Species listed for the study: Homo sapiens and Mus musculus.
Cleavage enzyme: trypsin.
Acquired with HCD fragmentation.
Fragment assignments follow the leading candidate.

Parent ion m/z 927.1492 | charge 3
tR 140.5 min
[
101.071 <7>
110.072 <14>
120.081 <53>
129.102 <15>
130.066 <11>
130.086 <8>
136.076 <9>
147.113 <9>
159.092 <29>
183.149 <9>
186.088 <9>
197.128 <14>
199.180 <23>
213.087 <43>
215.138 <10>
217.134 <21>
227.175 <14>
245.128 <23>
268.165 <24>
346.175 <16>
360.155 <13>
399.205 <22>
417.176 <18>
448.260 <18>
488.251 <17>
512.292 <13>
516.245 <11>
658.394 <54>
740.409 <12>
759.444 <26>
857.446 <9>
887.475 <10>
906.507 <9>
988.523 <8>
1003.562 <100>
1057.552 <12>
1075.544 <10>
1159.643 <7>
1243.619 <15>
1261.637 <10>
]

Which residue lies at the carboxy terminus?
Lysine (K)

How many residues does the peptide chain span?
Residues: 24.

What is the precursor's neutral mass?
From (m/z − 1.00728) × 3 we get 2778.426 Da.

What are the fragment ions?
147.113 → y1 +K
448.260 → y4 +GML
658.394 → y6 +PI
759.444 → y7 +T
906.507 → y8 +F
1003.562 → y9 +P
1159.643 → y11 +GV
227.175 → b2 +LI
740.409 → b6
887.475 → b7 +F
988.523 → b8 +T
1075.544 → b9 +S
1261.637 → b10 +W
129.102 → y1-H2O
130.086 → y1-NH3
1057.552 → b9-H2O
1243.619 → b10-H2O
199.180 → a2
197.128 → internal VP
213.087 → internal PD
215.138 → internal IT
217.134 → internal PF-CO
245.128 → internal PF
268.165 → internal PIG
346.175 → internal PFT
360.155 → internal PDF
399.205 → internal PIGM
417.176 → internal PDFG
512.292 → internal PIGML
516.245 → internal PDFGV
101.071 → Imm-Q
110.072 → Imm-H
120.081 → Imm-F
159.092 → Imm-W

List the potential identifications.
LITQFHFTSWPDFGVPFTPIGMLK (prob. 99%)

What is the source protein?
Receptor-type tyrosine-protein phosphatase alpha (PTPRA, P18433, Homo sapiens), residues 399 to 422 (other genes whose proteins hold it: 1).

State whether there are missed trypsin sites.
No, none.

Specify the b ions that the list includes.
b2, b6, b7, b8, b9 and b10.

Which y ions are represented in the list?
y1, y4, y6, y7, y8, y9 and y11.